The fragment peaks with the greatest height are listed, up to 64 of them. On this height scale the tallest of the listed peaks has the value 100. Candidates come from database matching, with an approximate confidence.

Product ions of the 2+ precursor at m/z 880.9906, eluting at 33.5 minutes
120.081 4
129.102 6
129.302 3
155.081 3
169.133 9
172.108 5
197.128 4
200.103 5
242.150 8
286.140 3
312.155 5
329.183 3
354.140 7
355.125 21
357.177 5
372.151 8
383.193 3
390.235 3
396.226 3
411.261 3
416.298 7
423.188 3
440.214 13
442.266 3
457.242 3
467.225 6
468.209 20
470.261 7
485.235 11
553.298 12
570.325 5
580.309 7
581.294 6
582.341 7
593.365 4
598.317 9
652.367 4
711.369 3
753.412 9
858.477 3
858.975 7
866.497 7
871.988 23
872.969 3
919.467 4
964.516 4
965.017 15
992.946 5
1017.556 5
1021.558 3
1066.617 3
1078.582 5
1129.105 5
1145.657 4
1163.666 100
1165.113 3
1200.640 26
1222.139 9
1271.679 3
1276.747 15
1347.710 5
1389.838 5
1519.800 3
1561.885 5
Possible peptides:
1. QAGDLLPTVITVYKDK | firm
Modifications: none; Molecular formula: C80H133N19O25; Matched intensity: 63%; Backbone bonds with an ion: 10 of 15; Protein: Large ribosomal subunit protein uL11 (rplK, B2UQY6); Species: Akkermansia muciniphila; Precursor neutral mass: 1759.967 Da; Order not fixed by the main ion series: Q1-A2, G3-D4, T8-V9, K14-K16
Peak assignments: 129.102 = y1-H2O; 172.108 = a2; 200.103 = b2; 286.140 = internal GDL; 354.140 = b4-H2O; 355.125 = b4-NH3; 357.177 = internal AGDL; 372.151 = b4; 390.235 = y3; 411.261 = internal LPTV; 457.242 = a5; 467.225 = b5-H2O; 468.209 = b5-NH3; 485.235 = b5; 553.298 = y4; 570.325 = a6; 580.309 = b6-H2O; 581.294 = b6-NH3; 582.341 = y10++; 598.317 = b6; 652.367 = y5; 753.412 = y6; 866.497 = y7; 871.988 = prec-H2O++; 1066.617 = y9; 1145.657 = y10-H2O; 1163.666 = y10; 1276.747 = y11; 1389.838 = y12; 1561.885 = y14
Further peaks fit a co-eluting peptide: LQTAFPALAQTQLCQK, charge 2, m/z 880.97; its peaks: 242.150 = b2; 919.467 = y8; 1200.640 = y11; 1347.710 = y12; 1519.800 = y14

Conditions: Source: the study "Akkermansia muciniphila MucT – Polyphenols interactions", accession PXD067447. This one is from Akkermansia muciniphila ATCC BAA-835. Sample conditions: strain: MucT (ATCC BAA-835); material: cells; medium: basal medium; treatment: vehicle control; time: 21 h. Proteins were digested with trypsin. Instrument: Orbitrap Exploris 480, HCD.